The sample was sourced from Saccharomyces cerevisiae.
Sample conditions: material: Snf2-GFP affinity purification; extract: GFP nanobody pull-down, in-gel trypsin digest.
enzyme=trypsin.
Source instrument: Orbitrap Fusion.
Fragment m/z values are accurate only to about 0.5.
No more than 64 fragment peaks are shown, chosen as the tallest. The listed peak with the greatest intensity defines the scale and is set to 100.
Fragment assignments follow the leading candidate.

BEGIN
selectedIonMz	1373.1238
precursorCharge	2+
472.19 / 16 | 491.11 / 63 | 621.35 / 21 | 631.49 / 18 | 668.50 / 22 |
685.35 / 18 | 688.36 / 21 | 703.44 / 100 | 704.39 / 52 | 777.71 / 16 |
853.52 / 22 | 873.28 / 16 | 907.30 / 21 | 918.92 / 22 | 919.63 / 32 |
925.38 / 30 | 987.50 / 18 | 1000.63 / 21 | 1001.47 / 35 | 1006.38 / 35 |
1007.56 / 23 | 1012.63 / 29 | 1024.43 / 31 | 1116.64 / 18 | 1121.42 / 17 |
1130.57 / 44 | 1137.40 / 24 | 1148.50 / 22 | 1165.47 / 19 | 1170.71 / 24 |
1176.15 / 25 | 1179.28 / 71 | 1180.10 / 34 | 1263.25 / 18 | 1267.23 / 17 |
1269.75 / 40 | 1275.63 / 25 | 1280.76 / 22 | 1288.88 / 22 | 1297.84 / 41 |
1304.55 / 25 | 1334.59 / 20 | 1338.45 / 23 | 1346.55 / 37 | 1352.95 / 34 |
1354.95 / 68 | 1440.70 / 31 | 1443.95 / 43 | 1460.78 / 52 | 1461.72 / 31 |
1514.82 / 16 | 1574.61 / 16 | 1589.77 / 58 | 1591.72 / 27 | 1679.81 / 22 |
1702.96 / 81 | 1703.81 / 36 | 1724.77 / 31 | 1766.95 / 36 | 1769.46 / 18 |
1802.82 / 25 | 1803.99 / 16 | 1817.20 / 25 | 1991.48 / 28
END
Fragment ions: 491.11 is y4; 703.44 is y6; 1304.55 is y11; 1460.78 is y13; 1589.77 is y14; 1702.96 is y15; 1130.57 is y20^2+; 1179.28 is y21^2+; 1440.70 is b13; 685.35 is y6-18; 925.38 is b8-18; 1024.43 is b9-18; 1679.81 is b15-18; 704.39 is y6 M+1; 1461.72 is y13 M+1; 1703.81 is y15 M+1
Putative peptide: EEEPENNTVIEGVKEESQPDENTK picked at isotope +1
P(correct): 0.90
PTMs: none
Calculated mass: 2743.2308 Da
Intensity explained: 38%
Protein match: SWI/SNF complex subunit SWI3 (SWI3, P32591)
Taxon: Saccharomyces cerevisiae
Residues whose order the peaks leave open: E5-V9, G12-V13, K14-Q18, P19-D20, E21-K24